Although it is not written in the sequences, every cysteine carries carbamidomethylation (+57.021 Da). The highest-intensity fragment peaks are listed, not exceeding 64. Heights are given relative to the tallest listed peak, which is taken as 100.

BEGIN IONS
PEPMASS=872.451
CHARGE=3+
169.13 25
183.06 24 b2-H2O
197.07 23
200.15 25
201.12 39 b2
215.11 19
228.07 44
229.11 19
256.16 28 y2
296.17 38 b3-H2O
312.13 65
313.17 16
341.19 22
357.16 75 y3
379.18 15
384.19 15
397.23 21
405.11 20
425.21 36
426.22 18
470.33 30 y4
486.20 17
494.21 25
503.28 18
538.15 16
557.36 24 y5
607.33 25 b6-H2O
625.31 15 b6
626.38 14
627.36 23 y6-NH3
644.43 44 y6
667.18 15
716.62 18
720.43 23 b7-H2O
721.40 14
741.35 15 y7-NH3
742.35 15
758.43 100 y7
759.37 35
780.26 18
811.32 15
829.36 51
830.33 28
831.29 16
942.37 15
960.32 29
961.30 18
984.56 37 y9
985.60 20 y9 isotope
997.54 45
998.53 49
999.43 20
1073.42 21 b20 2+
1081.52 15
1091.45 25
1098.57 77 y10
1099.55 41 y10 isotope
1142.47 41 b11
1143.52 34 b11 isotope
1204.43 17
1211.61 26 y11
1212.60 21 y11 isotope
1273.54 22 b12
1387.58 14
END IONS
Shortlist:
* ISIPVDISDSDMMLNIINSSITTK[Label:13C(6)15N(2)] - confident
PTMs: a heavy SILAC label on K24; Share of listed intensity explained: 47%; Organism: Homo sapiens; Order taken from the database: I1-S2, I3-D6, I7-D11, T23-K24

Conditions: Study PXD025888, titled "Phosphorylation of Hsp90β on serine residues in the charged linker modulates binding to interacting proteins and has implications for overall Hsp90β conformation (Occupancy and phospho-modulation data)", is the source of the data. Sampled organism(s): Homo sapiens. Recorded on Orbitrap Fusion. Expect fragment mass errors of up to 0.5 m/z.